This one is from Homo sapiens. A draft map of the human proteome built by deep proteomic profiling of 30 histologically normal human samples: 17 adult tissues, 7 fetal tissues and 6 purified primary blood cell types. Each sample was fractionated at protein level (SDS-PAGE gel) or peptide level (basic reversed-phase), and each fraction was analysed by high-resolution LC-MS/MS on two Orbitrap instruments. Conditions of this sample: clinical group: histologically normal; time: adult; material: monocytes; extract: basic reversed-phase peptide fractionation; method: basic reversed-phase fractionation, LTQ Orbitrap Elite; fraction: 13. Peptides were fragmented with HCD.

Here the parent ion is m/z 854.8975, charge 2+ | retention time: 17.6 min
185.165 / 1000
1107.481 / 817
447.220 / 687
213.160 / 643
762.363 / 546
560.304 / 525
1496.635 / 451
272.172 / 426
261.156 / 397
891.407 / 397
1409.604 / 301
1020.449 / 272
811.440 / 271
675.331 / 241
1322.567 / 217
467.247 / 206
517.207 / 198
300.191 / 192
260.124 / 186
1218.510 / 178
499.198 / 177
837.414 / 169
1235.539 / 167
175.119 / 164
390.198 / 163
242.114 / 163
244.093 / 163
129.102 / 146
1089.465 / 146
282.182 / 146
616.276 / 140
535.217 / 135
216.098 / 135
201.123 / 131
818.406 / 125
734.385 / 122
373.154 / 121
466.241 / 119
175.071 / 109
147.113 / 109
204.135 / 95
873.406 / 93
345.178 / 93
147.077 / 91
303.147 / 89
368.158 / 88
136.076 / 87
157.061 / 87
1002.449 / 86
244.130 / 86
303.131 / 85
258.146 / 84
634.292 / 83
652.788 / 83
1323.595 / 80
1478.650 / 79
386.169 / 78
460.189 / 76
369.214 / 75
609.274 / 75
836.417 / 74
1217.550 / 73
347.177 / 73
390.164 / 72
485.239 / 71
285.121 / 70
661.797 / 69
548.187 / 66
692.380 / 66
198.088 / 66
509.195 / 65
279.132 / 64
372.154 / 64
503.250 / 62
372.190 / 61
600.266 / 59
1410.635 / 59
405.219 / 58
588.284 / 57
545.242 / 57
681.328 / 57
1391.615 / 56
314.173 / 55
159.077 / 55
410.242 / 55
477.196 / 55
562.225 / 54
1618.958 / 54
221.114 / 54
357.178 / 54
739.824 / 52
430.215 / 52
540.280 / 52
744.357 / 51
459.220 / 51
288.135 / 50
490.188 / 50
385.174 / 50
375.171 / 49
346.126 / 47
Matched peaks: 147.113 is y1 +K; 204.135 is y2 +G; 261.156 is y3 +G; 390.198 is y4 +E; 447.220 is y5 +G; 560.304 is y6 +L; 675.331 is y7 +D; 762.363 is y8 +S; 891.407 is y9 +E; 1020.449 is y10 +E; 1107.481 is y11 +S; 1235.539 is y12 +Q; 1322.567 is y13 +S; 1409.604 is y14 +S; 1496.635 is y15 +S; 213.160 is b2 +VL; 300.191 is b3 +S; 129.102 is y1-18; 244.130 is y3-17; 372.190 is y4-18; 744.357 is y8-18; 1089.465 is y11-18; 545.242 is y11-18^2+; 1218.510 is y12-17; 609.274 is y12-18^2+; 652.788 is y13-18^2+; 282.182 is b3-18; 369.214 is b4-18; 185.165 is a2; 147.077 is int. SS-28; 157.061 is int. SS-18; 175.071 is int. SS; 198.088 is int. SQ-18; 201.123 is int. LS; 216.098 is int. SQ; 244.093 is int. GEG; 285.121 is int. SSQ-18; 303.131 is int. SSQ; 346.126 is int. SEE; 357.178 is int. LGEG; 390.164 is int. SSSQ
Best match: VLSSSQSEESDLGEGGK (confidence 99%)
Modified residues: none | Chemical formula: C68H113N19O32 | Calculated mass: 1707.7799 Da | Precursor error: +0.3 ppm | Intensity explained: 63% | Protein: DCC-interacting protein 13-alpha (APPL1, Q9UKG1) | Location: 687-703 | Protein's organism: Homo sapiens | Measured neutral mass: 1707.780 Da | Order not shown by the fragments: V1-L2